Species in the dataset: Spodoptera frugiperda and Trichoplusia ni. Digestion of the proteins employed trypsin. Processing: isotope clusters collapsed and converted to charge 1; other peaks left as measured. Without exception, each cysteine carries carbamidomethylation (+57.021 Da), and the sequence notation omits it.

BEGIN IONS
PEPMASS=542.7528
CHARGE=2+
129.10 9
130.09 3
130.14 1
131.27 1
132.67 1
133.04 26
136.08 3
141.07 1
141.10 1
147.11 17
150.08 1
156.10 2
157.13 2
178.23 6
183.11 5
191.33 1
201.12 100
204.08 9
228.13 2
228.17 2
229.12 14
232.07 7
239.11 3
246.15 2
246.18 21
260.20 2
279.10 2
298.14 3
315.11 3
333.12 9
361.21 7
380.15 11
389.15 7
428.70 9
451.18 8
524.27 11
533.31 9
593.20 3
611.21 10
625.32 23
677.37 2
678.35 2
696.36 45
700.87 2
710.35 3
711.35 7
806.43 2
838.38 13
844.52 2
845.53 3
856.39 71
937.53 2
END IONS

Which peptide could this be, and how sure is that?
1. DLCATYDVK (99%)

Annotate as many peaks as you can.
147.11 (y1), 246.18 (y2), 361.21 (y3), 524.27 (y4), 625.32 (y5), 696.36 (y6), 856.39 (y7), 428.70 (y7²⁺), 229.12 (b2), 389.15 (b3), 129.10 (y1-H2O), 130.09 (y1-NH3), 228.17 (y2-H2O), 678.35 (y6-H2O), 838.38 (y7-H2O), 201.12 (a2), 204.08 (CA-CO internal), 232.07 (CA internal), 279.10 (YD internal), 315.11 (CAT-H2O internal), 333.12 (CAT internal), 380.15 (TYD internal), 451.18 (ATYD internal), 133.04 (immonium C(cam)), 136.08 (immonium Y)

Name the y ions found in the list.
y1, y2, y3, y4, y5, y6 and y7.